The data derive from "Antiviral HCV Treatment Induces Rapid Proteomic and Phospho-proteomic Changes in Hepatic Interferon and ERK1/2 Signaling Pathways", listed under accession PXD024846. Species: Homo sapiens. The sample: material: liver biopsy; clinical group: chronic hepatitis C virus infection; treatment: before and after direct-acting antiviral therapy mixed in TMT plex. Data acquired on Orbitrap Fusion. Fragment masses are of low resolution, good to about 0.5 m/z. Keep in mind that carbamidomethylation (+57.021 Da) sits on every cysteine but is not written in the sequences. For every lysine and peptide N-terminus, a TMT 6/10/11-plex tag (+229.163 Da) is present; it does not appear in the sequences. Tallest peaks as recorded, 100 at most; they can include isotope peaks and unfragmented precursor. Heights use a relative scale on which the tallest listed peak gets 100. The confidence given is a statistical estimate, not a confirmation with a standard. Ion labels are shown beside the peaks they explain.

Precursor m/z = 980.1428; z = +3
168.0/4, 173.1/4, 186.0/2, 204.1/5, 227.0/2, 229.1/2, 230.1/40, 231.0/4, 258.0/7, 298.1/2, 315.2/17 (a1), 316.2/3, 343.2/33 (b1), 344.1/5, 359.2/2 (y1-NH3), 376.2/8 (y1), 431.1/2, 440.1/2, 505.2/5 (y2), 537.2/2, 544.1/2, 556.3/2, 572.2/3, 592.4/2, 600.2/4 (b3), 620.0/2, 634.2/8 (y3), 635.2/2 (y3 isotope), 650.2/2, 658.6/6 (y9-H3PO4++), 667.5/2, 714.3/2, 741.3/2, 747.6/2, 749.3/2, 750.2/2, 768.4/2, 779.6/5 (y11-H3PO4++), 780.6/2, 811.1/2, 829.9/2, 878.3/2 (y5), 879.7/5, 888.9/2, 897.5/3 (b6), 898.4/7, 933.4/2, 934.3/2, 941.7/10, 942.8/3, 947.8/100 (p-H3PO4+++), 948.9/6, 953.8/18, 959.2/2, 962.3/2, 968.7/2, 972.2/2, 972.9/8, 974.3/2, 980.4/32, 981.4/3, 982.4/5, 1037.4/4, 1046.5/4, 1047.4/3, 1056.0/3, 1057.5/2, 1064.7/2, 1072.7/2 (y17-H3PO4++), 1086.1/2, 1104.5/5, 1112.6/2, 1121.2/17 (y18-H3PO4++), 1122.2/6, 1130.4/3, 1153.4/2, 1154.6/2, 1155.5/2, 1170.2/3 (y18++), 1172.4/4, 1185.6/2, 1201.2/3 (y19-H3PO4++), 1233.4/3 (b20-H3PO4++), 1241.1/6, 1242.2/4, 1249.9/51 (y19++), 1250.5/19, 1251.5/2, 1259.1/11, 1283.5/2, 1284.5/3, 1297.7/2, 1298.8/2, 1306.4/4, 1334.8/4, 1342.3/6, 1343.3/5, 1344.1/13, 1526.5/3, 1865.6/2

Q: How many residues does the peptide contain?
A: Peptide length = 21 residues.

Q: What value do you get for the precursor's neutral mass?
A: The neutral mass is 2937.407 Da, from (m/z − 1.00728) × 3.

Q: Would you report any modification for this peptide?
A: Yes, list phosphorylation on S16.

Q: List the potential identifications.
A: LPCPAEGEAELELRVS(ph)EDEEK, near certain, 99%

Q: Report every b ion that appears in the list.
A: b1, b3 and b6.